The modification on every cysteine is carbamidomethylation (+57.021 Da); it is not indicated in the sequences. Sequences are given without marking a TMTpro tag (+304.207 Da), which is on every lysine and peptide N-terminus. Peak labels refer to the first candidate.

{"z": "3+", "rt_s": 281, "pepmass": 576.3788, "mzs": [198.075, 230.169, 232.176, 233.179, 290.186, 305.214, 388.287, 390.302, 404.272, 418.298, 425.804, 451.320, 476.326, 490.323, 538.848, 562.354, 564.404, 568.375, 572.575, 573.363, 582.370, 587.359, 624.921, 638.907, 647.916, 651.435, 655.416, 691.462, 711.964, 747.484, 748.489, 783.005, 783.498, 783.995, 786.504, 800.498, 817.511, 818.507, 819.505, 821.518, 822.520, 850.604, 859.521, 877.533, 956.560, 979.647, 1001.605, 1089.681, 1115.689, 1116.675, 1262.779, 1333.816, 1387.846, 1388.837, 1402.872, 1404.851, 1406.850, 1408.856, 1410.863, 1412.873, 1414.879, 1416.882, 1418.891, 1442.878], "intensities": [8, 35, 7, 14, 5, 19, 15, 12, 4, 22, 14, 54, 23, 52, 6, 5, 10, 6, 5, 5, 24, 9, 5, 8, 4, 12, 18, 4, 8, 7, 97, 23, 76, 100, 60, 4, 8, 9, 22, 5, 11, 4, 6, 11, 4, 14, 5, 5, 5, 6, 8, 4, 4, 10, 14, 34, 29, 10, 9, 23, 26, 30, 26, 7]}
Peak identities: 451.320: y(1), 564.404: y(2), 651.435: y(3), 748.489: y(4), 877.533: y(5), 655.416: y(6) 2+, 418.298: b(1), 850.604: b(2), 425.804: b(2) 2+, 979.647: b(3), 490.323: b(3) 2+, 538.848: b(4) 2+, 582.370: b(5) 2+, 638.907: b(6) 2+, 859.521: y(5)-H2O, 573.363: b(5)-H2O 2+, 390.302: a(1), 305.214: intact tag
Best hit: LKEPSLK [low]; alternatively LKEPSIK [low]
Leucine and isoleucine cannot be told apart here.
Observed mass: 1726.115 Da

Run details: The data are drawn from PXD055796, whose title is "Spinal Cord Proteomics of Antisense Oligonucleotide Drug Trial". Sample organism: Homo sapiens. Sample details: run type: fraction series; material: spinal cord tissue; extract: high-pH reversed-phase peptide fraction; fraction: 25. Digestion enzyme: trypsin. Instrument used: Orbitrap Astral. Fragmentation used: HCD.